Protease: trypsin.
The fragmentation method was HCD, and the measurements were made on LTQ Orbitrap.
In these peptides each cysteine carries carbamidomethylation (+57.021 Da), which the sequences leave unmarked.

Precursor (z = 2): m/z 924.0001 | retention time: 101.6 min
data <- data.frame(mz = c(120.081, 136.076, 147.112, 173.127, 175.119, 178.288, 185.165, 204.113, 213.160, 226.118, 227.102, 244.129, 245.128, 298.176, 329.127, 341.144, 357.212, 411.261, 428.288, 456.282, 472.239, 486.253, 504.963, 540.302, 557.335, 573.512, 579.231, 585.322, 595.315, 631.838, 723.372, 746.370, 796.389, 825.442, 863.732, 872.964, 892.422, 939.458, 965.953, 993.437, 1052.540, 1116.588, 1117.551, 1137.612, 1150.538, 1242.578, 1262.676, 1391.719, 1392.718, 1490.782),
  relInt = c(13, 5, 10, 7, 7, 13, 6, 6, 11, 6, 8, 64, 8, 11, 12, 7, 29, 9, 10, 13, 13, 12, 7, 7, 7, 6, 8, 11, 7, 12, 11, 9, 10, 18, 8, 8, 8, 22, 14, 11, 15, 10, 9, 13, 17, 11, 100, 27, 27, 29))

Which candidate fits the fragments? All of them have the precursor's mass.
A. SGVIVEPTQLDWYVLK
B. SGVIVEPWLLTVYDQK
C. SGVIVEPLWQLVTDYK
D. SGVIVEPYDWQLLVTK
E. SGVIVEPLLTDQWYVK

E fits best. Matched b and y ions: 9 for A, 9 for B, 10 for C, 9 for D and 13 for E.

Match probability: 99%
Peak annotations:
136.076	immonium Y
147.112	y1
185.165	internal VI-28
213.160	internal VI
226.118	b3-18
227.102	internal EP
244.129	b3
357.212	b4
428.288	a5
456.282	b5
540.302	internal PLLTD
585.322	b6
595.315	y4
631.838	y10^2
723.372	y5
939.458	y7
1052.540	y8
1262.676	y10
1391.719	y11
1392.718	y11 isotope
1490.782	y12